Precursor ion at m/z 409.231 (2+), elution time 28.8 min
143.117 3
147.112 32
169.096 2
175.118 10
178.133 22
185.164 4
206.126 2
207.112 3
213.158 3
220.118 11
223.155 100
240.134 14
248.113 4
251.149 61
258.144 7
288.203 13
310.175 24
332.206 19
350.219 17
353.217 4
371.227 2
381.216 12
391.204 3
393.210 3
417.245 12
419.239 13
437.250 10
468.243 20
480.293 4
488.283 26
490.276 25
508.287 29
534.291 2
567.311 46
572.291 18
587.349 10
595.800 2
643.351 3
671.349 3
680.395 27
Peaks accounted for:
ion	m/z
y1 +K	147.112
y2 +Y	310.175
y3 +A	381.216
y4 +S	468.243
y5 +V	567.311
y6 +I	680.395
b2 +HI	251.149
b3 +V	350.219
b4 +S	437.250
b5 +A	508.287
b6 +Y	671.349
b3-H2O	332.206
b4-H2O	419.239
b5-H2O	490.276
a2	223.155
a5	480.293
a6	643.351
internal-IV-CO	185.164
internal-IV	213.158
internal-VSA-H2O	240.134
internal-VSA	258.144
internal-IVSA	371.227
Assignment: HIVSAYK
Est. probability: 99%
PTMs: none
Chemical formula: C38H60N10O10
Theoretical neutral mass: 816.4494 Da
Explained intensity: 76%
Neutral mass: 816.447 Da
Stretches of unproven order: none

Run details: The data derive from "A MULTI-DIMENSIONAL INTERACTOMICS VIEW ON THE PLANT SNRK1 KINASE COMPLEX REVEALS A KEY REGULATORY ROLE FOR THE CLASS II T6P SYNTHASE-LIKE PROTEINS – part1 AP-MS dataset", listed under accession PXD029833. This one is from Arabidopsis thaliana. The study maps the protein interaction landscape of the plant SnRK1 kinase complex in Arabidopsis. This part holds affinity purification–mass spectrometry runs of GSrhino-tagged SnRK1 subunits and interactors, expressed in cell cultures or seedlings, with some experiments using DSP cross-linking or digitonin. enzyme=trypsin.